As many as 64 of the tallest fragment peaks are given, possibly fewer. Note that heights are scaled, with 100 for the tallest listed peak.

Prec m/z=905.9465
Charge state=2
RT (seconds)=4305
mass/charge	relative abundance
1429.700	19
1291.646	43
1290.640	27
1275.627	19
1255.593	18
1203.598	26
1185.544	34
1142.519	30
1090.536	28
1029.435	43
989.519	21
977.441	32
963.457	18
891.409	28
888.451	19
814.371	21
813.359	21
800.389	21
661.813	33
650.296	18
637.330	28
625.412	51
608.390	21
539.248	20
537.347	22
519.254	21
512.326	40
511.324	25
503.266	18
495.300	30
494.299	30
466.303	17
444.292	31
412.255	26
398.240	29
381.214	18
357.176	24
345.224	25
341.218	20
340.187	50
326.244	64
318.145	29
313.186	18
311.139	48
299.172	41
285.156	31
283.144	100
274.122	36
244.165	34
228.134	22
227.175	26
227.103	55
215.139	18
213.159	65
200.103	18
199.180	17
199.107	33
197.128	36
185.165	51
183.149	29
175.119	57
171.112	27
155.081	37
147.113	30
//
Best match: QALQDLLSEYMNNSGK
Conf.: 90%
Not ruled out: none in contention
Modifications: none
Formula: C76H123N21O28S
Calculated monoisotopic mass: 1809.8567 Da
Precursor mass error: +12.0 ppm
Share of listed intensity explained: 12%
Bonds covered: 9 of 15
Observed mass: 1809.878 Da
Order not fixed by the main ion series: Q1-A2, Q4-D5, S8-E9, N12-G15
Peak annotations: 1029.435 y9 | 147.113 y1 | 1142.519 y10 | 519.254 y5 | 813.359 y7 | 539.248 b5-NH3 | 650.296 y6 | 313.186 b3 | 200.103 b2 | 1255.593 y11

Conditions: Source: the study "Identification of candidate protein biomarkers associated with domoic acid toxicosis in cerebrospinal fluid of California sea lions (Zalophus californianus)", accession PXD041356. The origin of the sample is Zalophus californianus. The sample: material: cerebrospinal fluid; setting: stranded animals in rehabilitation, collected post-mortem. The proteins underwent trypsin digestion. The mass spectrometer used for acquisition was Orbitrap Fusion Lumos.